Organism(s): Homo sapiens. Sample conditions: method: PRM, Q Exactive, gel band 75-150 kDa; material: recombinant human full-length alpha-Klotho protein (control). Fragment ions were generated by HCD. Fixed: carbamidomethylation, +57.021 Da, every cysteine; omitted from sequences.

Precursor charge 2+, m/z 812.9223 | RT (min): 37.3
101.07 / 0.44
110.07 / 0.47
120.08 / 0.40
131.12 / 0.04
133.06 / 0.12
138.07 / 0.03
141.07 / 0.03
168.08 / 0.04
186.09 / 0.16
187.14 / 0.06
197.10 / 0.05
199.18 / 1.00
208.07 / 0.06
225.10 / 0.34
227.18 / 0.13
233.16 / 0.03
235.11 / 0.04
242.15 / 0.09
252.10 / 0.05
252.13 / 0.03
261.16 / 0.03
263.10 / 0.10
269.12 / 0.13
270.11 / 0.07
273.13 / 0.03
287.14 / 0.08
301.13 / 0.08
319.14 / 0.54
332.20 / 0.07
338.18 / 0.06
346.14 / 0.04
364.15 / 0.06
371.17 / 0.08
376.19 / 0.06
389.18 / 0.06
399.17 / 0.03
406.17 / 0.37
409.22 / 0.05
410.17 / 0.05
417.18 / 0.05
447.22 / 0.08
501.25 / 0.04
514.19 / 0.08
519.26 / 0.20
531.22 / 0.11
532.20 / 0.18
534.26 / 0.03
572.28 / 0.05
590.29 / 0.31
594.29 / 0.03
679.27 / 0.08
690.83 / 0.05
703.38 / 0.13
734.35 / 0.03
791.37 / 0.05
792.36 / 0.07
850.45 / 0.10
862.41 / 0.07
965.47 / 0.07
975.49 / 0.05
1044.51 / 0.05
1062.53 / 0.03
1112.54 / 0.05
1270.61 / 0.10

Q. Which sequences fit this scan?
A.
* LIQGTFDFLALSHY: 0.99

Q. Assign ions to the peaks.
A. imm(Q) = 101.07, imm(H) = 110.07, imm(F) = 120.08, QG internal = 186.09, SH-CO internal = 197.10, a2 = 199.18, SH internal = 225.10, b2 = 227.18, FL-CO internal = 233.16, FD-CO internal = 235.11, IQ internal = 242.15, FL internal = 261.16, FD internal = 263.10, QGT-H2O internal = 269.12, QGT internal = 287.14, y2-H2O = 301.13, y2 = 319.14, FLA internal = 332.20, LSH internal = 338.18, TFD-H2O internal = 346.14, TFD internal = 364.15, DFL internal = 376.19, y3 = 406.17, ALSH internal = 409.22, FDF internal = 410.17, DFLA internal = 447.22, y4-H2O = 501.25, y4 = 519.26, y5-H2O = 572.28, y5 = 590.29, y12-H2O++ = 690.83, y6 = 703.38, y7 = 850.45, y8 = 965.47, y9 = 1112.54, y11 = 1270.61

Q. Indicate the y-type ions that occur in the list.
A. y2, y3, y4, y5, y6, y7, y8, y9 and y11.

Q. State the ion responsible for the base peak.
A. That peak, m/z 199.18, is a2: the first 2 residues (LI), charge 1+, minus CO.